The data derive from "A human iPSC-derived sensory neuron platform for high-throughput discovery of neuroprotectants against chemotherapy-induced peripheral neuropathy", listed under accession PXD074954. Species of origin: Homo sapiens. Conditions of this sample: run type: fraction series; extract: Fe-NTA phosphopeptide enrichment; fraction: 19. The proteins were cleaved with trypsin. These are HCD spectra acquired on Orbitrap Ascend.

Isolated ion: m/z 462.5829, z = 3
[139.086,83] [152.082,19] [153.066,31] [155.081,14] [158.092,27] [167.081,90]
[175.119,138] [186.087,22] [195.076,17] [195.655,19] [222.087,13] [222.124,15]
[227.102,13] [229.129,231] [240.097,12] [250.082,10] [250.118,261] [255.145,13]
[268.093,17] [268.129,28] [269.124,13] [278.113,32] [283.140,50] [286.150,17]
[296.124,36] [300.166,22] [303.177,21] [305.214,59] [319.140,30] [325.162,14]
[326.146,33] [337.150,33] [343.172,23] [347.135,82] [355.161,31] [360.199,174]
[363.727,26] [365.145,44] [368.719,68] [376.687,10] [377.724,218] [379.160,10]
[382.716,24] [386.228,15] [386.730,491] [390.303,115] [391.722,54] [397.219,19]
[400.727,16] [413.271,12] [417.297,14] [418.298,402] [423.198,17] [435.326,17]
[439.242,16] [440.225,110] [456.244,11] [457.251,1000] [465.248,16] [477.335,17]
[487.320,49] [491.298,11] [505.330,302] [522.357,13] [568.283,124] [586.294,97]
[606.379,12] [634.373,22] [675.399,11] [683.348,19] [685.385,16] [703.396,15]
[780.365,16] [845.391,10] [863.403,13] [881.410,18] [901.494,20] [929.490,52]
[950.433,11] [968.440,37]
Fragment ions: 175.12 (y1 +R), 303.18 (y2 +Q), 360.20 (y3 +G), 457.25 (y4 +P), 229.13 (y4²⁺), 586.29 (y5 +E), 683.35 (y6 +P), 376.69 (y7²⁺ +S(-h2o)), 881.41 (y8 +E), 968.44 (y9 +S), 418.30 (b1 +(tmtpro)-I), 505.33 (b2 +S), 634.37 (b3 +E), 703.40 (b4 +S(-h2o)), 929.49 (b6 +PE), 158.09 (y1-NH3), 286.15 (y2-NH3), 343.17 (y3-NH3), 439.24 (y4-H2O), 440.23 (y4-NH3), 568.28 (y5-H2O), 863.40 (y8-H2O), 950.43 (y9-H2O), 487.32 (b2-H2O), 685.39 (b4-H2O), 390.30 (a1), 477.34 (a2), 606.38 (a3), 675.40 (a4), 901.49 (a6), 139.09 (int. S(-h2o)P-CO), 155.08 (int. PG), 167.08 (int. S(-h2o)P), 186.09 (int. GQ), 227.10 (int. PE), 278.11 (int. ES(-h2o)P-H2O), 283.14 (int. PGQ), 296.12 (int. ES(-h2o)P), 305.21 (intact tag)
Sequences that fit:
- (tmtpro)-ISES(-h2o)PEPGQR [90%]
PTMs: a TMTpro tag on the N-terminus and dehydration on S4 | Calculated mass: 1384.7271 Da | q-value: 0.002 | From protein: Transcription regulator protein BACH1 (BACH1, O14867) | Residues: 442-451 | Protein's organism: Homo sapiens | Neutral mass: 1384.727 Da | Stretches of unproven order: none